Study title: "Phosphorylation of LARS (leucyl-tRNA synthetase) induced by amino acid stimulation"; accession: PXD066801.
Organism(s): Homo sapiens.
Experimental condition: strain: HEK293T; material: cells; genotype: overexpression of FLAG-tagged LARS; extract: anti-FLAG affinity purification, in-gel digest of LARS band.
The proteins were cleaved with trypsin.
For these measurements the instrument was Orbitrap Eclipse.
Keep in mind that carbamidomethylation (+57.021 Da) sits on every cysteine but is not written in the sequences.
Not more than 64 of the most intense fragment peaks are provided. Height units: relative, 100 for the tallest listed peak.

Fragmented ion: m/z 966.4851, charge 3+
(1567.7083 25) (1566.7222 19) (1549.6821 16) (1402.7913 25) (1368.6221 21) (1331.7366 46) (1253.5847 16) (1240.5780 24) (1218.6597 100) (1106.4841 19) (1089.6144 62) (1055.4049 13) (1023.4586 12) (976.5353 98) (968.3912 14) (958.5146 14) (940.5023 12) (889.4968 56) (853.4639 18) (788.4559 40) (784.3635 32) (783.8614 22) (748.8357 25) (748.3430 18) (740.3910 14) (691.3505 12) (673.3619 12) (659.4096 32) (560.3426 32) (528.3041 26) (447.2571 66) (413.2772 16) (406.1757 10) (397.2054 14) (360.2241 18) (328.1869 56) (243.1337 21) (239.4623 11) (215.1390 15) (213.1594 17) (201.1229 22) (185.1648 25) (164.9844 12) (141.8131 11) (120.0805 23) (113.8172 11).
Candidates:
#1 LVDISYGGEN[Deamidated]GFNQAIELSTEVLSNVK, 0.85
Modifications: deamidation on N10; Mass error: -0.3 ppm; Matched intensity: 72%; Cleavages seen: 16 of 26; Source protein: Eukaryotic peptide chain release factor subunit 1 (ETF1, P62495); Organism: Homo sapiens
Marked peaks: 1218.6597 -> y11 | 976.5353 -> y9 | 447.2571 -> y4 | 1089.6144 -> y10 | 328.1869 -> b3 | 889.4968 -> y8 | 1331.7366 -> y12 | 788.4559 -> y7 | 560.3426 -> y5 | 659.4096 -> y6 | 528.3041 -> b5 | 185.1648 -> a2 | 1402.7913 -> y13 | 120.0805 -> Imm-F | 201.1229 -> int(IS) | 243.1337 -> int(IE) | 1566.7222 -> b15 | 1106.4841 -> b11 | 360.2241 -> y3 | 213.1594 -> b2 | 1549.6821 -> b15-NH3 | 1253.5847 -> b12 | 215.1390 -> int(IE-CO) | 958.5146 -> y9-H2O | 673.3619 -> b6-H2O